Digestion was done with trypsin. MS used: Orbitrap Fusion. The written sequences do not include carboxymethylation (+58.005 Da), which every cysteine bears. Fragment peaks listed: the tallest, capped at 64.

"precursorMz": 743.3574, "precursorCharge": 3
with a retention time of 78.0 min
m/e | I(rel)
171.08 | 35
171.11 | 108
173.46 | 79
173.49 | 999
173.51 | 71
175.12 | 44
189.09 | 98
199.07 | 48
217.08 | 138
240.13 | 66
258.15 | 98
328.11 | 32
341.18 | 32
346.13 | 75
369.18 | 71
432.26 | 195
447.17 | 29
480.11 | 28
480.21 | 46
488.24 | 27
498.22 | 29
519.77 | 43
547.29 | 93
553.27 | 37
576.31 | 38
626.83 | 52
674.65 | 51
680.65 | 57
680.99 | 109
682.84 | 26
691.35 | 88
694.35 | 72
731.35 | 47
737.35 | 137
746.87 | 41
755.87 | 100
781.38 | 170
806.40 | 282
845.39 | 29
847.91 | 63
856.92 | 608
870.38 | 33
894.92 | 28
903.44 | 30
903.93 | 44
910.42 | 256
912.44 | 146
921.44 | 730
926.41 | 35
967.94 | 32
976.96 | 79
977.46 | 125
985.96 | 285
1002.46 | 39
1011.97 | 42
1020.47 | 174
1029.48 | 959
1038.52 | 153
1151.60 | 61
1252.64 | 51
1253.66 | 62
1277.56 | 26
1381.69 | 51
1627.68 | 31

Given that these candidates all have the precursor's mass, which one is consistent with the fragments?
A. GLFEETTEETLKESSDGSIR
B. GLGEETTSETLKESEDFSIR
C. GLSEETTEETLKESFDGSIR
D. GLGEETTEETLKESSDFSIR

Choose C, GLSEETTEETLKESFDGSIR. b and y ions matched: 5 for A, 3 for B, 22 for C and 3 for D.

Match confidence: near certain
Ion assignments: 175.12 -> y1 +R, 432.26 -> y4 +GSI, 547.29 -> y5 +D, 694.35 -> y6 +F, 781.38 -> y7 +S, 910.42 -> y8 +E, 1038.52 -> y9 +K, 519.77 -> y9++, 1151.60 -> y10 +L, 576.31 -> y10++, 1252.64 -> y11 +T, 626.83 -> y11++, 1381.69 -> y12 +E, 691.35 -> y12++, 755.87 -> y13++ +E, 806.40 -> y14++ +T, 856.92 -> y15++ +T, 921.44 -> y16++ +E, 985.96 -> y17++ +E, 1029.48 -> y18++ +S, 171.11 -> b2 +GL, 258.15 -> b3 +S, 682.84 -> y12-NH3++, 746.87 -> y13-H2O++, 847.91 -> y15-H2O++, 912.44 -> y16-H2O++, 976.96 -> y17-H2O++, 977.46 -> y17-NH3++, 1020.47 -> y18-H2O++, 240.13 -> b3-H2O, 369.18 -> b4-H2O, 498.22 -> b5-H2O, 737.35 -> parent-H2O+++, 189.09 -> int SE-CO, 199.07 -> int SE-H2O, 217.08 -> int SE, 328.11 -> int SEE-H2O, 346.13 -> int SEE, 447.17 -> int SEET, 1253.66 -> y11 isotope